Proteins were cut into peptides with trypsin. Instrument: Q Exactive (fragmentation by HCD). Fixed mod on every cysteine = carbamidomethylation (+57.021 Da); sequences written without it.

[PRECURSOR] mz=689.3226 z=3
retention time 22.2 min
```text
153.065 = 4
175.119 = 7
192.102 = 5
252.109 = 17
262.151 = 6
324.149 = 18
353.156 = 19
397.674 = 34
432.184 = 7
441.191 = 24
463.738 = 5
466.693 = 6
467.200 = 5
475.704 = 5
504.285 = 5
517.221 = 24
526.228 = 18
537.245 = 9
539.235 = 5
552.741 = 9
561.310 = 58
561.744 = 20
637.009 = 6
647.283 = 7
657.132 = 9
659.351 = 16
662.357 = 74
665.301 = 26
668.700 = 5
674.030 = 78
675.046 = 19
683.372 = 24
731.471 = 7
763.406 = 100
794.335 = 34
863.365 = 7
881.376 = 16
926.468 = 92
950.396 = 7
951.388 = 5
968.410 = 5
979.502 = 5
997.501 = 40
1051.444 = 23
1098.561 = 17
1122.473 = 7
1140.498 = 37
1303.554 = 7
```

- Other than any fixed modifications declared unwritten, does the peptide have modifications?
  The answer is yes: a diglycine remnant of ubiquitin on K16.

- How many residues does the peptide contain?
  A total of 18 residues.

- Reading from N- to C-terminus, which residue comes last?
  It is arginine (R).

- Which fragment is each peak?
  175.119 y_1
262.151 y_2
504.285 y_3
561.310 y_4
662.357 y_5
763.406 y_6
926.468 y_7
463.738 y_7++
997.501 y_8
1098.561 y_9
252.109 b_2
353.156 b_3
537.245 b_5
665.301 b_6
794.335 b_7
397.674 b_7++
881.376 b_8
441.191 b_8++
968.410 b_9
1140.498 b_11
1303.554 b_12
979.502 y_8-H2O
647.283 b_6-H2O
324.149 b_6-H2O++
863.365 b_8-H2O
432.184 b_8-H2O++
950.396 b_9-H2O
951.388 b_9-NH3
475.704 b_9-H2O++
1051.444 b_10-H2O
526.228 b_10-H2O++
1122.473 b_11-H2O
561.744 b_11-H2O++

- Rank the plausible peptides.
  HNTPSQESSTAYTTGK[GG]SR
P(correct): 0.99
Not ruled out: nothing close

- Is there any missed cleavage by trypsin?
  There are none.